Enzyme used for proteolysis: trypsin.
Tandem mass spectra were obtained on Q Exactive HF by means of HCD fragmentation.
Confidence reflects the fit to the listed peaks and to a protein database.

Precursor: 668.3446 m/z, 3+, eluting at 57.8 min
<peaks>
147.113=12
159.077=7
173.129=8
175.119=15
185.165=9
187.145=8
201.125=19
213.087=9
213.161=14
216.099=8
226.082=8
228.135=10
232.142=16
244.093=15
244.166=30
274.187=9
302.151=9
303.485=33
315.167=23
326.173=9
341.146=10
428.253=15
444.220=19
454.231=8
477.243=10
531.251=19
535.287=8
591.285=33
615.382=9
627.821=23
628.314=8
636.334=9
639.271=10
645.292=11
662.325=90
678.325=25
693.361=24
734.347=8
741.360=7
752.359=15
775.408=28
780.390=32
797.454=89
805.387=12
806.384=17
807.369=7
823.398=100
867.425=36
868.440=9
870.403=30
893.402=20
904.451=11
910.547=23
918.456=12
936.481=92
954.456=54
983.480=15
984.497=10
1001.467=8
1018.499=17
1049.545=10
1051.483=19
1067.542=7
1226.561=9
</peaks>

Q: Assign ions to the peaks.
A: 147.113: y1, 244.166: y2, 535.287: y5, 636.334: y6, 693.361: y7, 780.390: y8, 867.425: y9, 954.456: y10, 1067.542: y11, 639.271: b6, 752.359: b7, 823.398: b8, 936.481: b9, 734.347: b7-H2O, 805.387: b8-H2O, 159.077: int(GT), 173.129: int(LS-CO), 201.125: int(LS), 302.151: int(GFP)

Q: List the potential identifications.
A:
  DGIDHTLAILSSSGTSGFPK | very strong, 99%

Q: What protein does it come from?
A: IP13241p (Dmel\CG18586, Q9VRQ5), residues 193 to 212.

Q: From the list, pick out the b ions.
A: b6, b7, b8 and b9.